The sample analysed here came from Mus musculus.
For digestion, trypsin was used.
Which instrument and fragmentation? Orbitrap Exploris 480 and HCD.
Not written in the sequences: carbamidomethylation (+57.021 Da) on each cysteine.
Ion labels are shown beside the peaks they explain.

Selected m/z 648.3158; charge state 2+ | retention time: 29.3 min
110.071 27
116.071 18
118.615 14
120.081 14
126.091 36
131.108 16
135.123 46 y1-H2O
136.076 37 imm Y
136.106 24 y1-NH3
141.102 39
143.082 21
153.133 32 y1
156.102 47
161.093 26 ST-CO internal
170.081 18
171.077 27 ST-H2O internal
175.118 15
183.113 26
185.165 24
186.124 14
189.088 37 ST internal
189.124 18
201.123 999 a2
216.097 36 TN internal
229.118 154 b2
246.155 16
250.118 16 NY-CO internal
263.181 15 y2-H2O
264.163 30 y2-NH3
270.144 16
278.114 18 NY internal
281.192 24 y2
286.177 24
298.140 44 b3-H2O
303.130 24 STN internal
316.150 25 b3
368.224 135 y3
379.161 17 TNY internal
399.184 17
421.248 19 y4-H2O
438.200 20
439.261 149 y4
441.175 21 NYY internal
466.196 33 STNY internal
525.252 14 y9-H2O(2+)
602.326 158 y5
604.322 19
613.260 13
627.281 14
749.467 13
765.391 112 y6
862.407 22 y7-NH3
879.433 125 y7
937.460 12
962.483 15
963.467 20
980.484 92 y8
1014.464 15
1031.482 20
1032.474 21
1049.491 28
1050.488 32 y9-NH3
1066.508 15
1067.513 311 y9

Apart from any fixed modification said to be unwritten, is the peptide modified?
Yes. Present: a heavy SILAC label on K11.

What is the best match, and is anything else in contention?
1. DISTNYYASQK[+6.0201] 99%

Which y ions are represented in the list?
y1, y2, y3, y4, y5, y6, y7, y8 and y9.

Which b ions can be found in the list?
b2 and b3.

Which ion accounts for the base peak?
m/z 201.123 = a2; the first 2 residues (DI), charge 1+, minus CO.